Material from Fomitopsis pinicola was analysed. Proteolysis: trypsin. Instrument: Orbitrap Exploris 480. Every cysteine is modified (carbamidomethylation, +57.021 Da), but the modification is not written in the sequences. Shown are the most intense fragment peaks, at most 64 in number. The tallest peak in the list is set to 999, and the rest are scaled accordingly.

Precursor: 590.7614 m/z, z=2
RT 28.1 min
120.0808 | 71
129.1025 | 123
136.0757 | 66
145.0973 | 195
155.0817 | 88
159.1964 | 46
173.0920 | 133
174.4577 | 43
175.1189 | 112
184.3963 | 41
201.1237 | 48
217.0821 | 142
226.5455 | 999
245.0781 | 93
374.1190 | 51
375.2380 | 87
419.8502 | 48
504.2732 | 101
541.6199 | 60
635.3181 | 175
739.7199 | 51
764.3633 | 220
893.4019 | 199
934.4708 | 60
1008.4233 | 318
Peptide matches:
#1 ATDEEMESLR 99%
Chemical formula: C46H77N13O21S
Calculated monoisotopic mass: 1179.5078 Da
Precursor error: +0.4 ppm
Bond coverage: 7 of 9
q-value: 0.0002
Order not fixed by the main ion series: A1-T2, S8-L9
Explained peaks: a2+ = 145.0973 | b2-H2O+ = 155.0817 | b2+ = 173.0920 | y1+ = 175.1189 | int SL = 201.1237 | int TD = 217.0821 | int DE = 245.0781 | int DEE = 374.1190 | y3+ = 375.2380 | y4+ = 504.2732 | y5+ = 635.3181 | y6+ = 764.3633 | y7+ = 893.4019 | y8+ = 1008.4233